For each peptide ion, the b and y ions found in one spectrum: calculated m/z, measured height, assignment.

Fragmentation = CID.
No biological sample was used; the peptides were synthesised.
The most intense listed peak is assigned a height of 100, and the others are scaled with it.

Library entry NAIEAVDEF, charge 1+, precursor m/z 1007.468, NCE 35
299.171	3 <b3>
410.156	3 <y3>
428.214	7 <b4>
499.251	28 <b5>
509.224	1 <y4>
580.261	16 <y5>
598.320	56 <b6>
709.304	21 <y6>
713.346	27 <b7>
822.388	8 <y7>
842.389	100 <b8>

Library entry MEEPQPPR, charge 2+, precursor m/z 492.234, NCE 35
175.119	1 <y1>
249.145	1 <y4^2>
261.090	40 <b2>
272.172	2 <y2>
297.672	6 <y5^2>
362.193	7 <y6^2>
369.224	49 <y3>
390.133	56 <b3>
426.714	3 <y7^2>
487.186	1 <b4>
497.283	1 <y4>
594.336	100 <y5>
615.244	25 <b5>
712.297	1 <b6>
723.378	65 <y6>
809.350	1 <b7>
852.421	11 <y7>

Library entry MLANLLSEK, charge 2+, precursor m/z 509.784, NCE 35
147.113	1 <y1>
238.639	1 <y4^2>
245.132	20 <b2>
276.155	2 <y2>
295.181	1 <y5^2>
316.169	6 <b3>
352.203	1 <y6^2>
363.187	12 <y3>
387.721	1 <y7^2>
430.212	2 <b4>
444.263	3 <y8^2>
476.271	9 <y4>
543.296	3 <b5>
589.356	4 <y5>
656.380	4 <b6>
703.398	16 <y6>
743.412	1 <b7>
774.436	100 <y7>
872.455	2 <b8>
887.520	16 <y8>

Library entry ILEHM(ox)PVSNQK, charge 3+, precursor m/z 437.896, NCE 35
147.113	1 <y1>
195.111	1 <y3^2>
227.175	22 <b2>
238.627	1 <y4^2>
247.142	1 <b4^2>
275.171	1 <y2>
320.660	8 <b5^2>
336.687	8 <y6^2>
356.218	1 <b3>
369.186	1 <b6^2>
389.214	1 <y3>
410.205	6 <y7^2>
418.720	26 <b7^2>
462.236	1 <b8^2>
476.246	46 <y4>
478.735	8 <y8^2>
493.277	3 <b4>
519.258	1 <b9^2>
543.256	100 <y9^2>
575.315	2 <y5>
583.287	1 <b10^2>
599.798	94 <y10^2>
640.312	4 <b5>
672.367	12 <y6>
737.365	1 <b6>
819.403	2 <y7>
836.433	1 <b7>
923.466	1 <b8>
1037.508	1 <b9>

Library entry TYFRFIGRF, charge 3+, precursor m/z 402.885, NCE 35
166.086	6 <y1>
190.108	1 <y3^2>
246.650	1 <y4^2>
265.118	15 <b2>
284.648	1 <b4^2>
320.184	1 <y5^2>
322.187	1 <y2>
358.182	1 <b5^2>
379.209	7 <y3>
398.235	1 <y6^2>
412.187	1 <b3>
414.724	1 <b6^2>
471.769	100 <y7^2>
492.293	1 <y4>
553.301	16 <y8^2>
568.288	1 <b4>
639.361	5 <y5>
715.356	1 <b5>

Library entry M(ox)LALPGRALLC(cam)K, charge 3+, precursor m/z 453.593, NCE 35
147.113	1 <y1>
154.075	1 <y2^2>
210.617	1 <y3^2>
261.127	17 <b2>
267.159	1 <y4^2>
307.143	2 <y2>
332.164	11 <b3>
378.215	3 <b7^2>
380.729	1 <y6^2>
409.239	4 <y7^2>
413.734	1 <b8^2>
420.228	2 <y3>
445.248	7 <b4>
457.766	15 <y8^2>
470.276	1 <b9^2>
514.308	49 <y9^2>
526.818	1 <b10^2>
533.312	1 <y4>
542.301	1 <b5>
549.826	100 <y10^2>
599.322	1 <b6>
604.349	1 <y5>
606.368	10 <y11^2>
606.833	11 <b11^2>
755.423	1 <b7>
760.450	1 <y6>
817.471	1 <y7>
826.460	1 <b8>
914.524	1 <y8>
939.544	1 <b9>
1027.608	1 <y9>
1052.629	1 <b10>
1098.645	1 <y10>

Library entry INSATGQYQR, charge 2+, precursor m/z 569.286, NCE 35
175.119	5 <y1>
228.134	31 <b2>
303.178	10 <y2>
315.166	13 <b3>
376.688	2 <y6^2>
386.203	7 <b4>
412.206	1 <y7^2>
455.723	7 <y8^2>
466.241	27 <y3>
487.251	10 <b5>
512.744	17 <y9^2>
544.273	3 <b6>
594.299	11 <y4>
651.321	74 <y5>
672.331	6 <b7>
752.369	87 <y6>
823.406	32 <y7>
835.394	4 <b8>
910.438	100 <y8>
963.453	9 <b9>
1024.481	7 <y9>

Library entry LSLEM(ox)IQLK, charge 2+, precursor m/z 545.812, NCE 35
201.123	12 <b2>
251.173	1 <y4^2>
260.197	14 <y2>
314.207	1 <b3>
324.691	1 <y5^2>
388.255	14 <y3>
389.212	5 <y6^2>
443.250	7 <b4>
445.754	100 <y7^2>
489.270	16 <y8^2>
501.340	19 <y4>
590.285	6 <b5>
648.375	36 <y5>
703.370	8 <b6>
777.417	52 <y6>
831.428	12 <b7>
890.502	47 <y7>
944.512	14 <b8>
977.534	17 <y8>

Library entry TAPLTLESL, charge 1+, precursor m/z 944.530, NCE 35
348.177	1 <y3>
383.229	1 <b4>
461.261	1 <y4>
484.277	2 <b5>
562.308	6 <y5>
597.361	10 <b6>
726.403	20 <b7>
772.445	100 <y7>
813.435	18 <b8>
843.482	1 <y8>

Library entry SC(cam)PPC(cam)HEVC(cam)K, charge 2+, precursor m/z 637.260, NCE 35
248.070	4 <b2>
307.143	2 <y2>
345.123	1 <b3>
370.136	1 <b6^2>
406.212	1 <y3>
416.676	2 <y6^2>
442.175	1 <b4>
465.202	1 <y7^2>
484.192	1 <b8^2>
513.728	100 <y8^2>
535.254	1 <y4>
564.207	1 <b9^2>
593.744	2 <y9^2>
602.206	2 <b5>
672.313	1 <y5>
739.265	1 <b6>
832.344	1 <y6>
868.308	2 <b7>
929.397	5 <y7>
967.376	1 <b8>
1026.450	26 <y8>
1127.407	1 <b9>

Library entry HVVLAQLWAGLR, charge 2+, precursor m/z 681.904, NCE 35
237.135	22 <b2>
288.203	1 <y2>
324.695	1 <b6^2>
336.203	10 <b3>
345.224	6 <y3>
358.216	1 <y6^2>
381.237	1 <b7^2>
416.262	8 <y4>
422.245	1 <y7^2>
449.287	10 <b4>
474.277	1 <b8^2>
509.795	1 <b9^2>
514.306	1 <y9^2>
520.324	10 <b5>
538.306	1 <b10^2>
594.848	2 <b11^2>
602.341	20 <y5>
648.383	8 <b6>
715.425	10 <y6>
761.467	12 <b7>
843.484	20 <y7>
914.521	31 <y8>
947.546	9 <b8>
1018.583	9 <b9>
1027.605	37 <y9>
1075.605	2 <b10>
1126.673	100 <y10>
1188.689	8 <b11>
1225.742	7 <y11>

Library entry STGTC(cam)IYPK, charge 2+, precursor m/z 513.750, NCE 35
147.113	1 <y1>
189.087	19 <b2>
244.166	33 <y2>
246.108	1 <b3>
340.675	1 <y5^2>
347.156	4 <b4>
391.199	1 <y6^2>
407.229	29 <y3>
419.710	14 <y7^2>
470.234	10 <y8^2>
507.187	2 <b5>
520.313	4 <y4>
620.271	10 <b6>
680.344	18 <y5>
781.391	8 <y6>
783.334	17 <b7>
838.413	100 <y7>
880.387	4 <b8>
939.460	1 <y8>